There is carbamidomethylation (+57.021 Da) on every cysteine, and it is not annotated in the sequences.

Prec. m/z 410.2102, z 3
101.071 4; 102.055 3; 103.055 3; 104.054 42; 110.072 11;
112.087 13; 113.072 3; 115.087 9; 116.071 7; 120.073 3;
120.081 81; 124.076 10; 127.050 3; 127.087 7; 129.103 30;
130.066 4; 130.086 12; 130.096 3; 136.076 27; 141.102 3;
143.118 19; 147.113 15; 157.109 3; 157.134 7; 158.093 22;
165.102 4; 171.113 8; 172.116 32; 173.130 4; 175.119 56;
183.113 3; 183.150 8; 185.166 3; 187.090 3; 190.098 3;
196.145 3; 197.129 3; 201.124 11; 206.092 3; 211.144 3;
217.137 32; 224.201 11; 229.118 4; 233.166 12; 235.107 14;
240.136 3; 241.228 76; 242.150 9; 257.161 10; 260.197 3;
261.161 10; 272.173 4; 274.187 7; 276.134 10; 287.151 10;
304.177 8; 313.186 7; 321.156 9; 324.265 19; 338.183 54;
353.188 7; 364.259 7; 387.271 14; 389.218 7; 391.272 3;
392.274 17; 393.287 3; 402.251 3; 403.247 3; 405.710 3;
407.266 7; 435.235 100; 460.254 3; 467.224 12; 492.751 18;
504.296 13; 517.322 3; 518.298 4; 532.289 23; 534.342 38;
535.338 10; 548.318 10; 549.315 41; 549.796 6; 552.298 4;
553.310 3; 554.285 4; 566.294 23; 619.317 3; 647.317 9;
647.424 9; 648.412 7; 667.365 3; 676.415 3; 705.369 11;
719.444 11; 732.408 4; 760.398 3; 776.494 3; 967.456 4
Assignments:
- 175.12: y1 +R
- 338.18: y2 +Y
- 467.22: y3 +E
- 566.29: y4 +V
- 435.24: y6^2 +FR
- 492.75: y7^2 +D
- 157.11: y1-H2O
- 158.09: y1-NH3
- 321.16: y2-NH3
- 705.37: y5-NH3
- 353.19: y5-NH3^2
- 967.46: y7-NH3
- 217.14: a2
- 403.25: FRV internal
- 532.29: LDFR internal
- 102.06: imm. E
- 104.05: imm. M
- 112.09: imm. R-NH3
- 120.08: imm. F
- 136.08: imm. Y
Proposed peptide: MLDFRVEYR
Confidence in the match: firm, 99%
Modifications: none
Molecular formula: C55H85N15O15S
Mass error: +1.4 ppm
Explained intensity: 43%
Backbone bonds with an ion: 6 of 8
Protein match: FAS-associated factor 1 (FAF1, Q9UNN5)
Position in protein: 100-108
Precursor neutral mass: 1227.609 Da
Stretches of unproven order: M1-L2, F4-R5

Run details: Material from Homo sapiens was analysed. Conditions of this sample: material: peripheral blood mononuclear cells; treatment: inflammatory stimulation; extract: cytoplasmic protein fraction; method: Q Exactive, shotgun LC-MS/MS. Digestion enzyme: trypsin. Precursors were fragmented using HCD.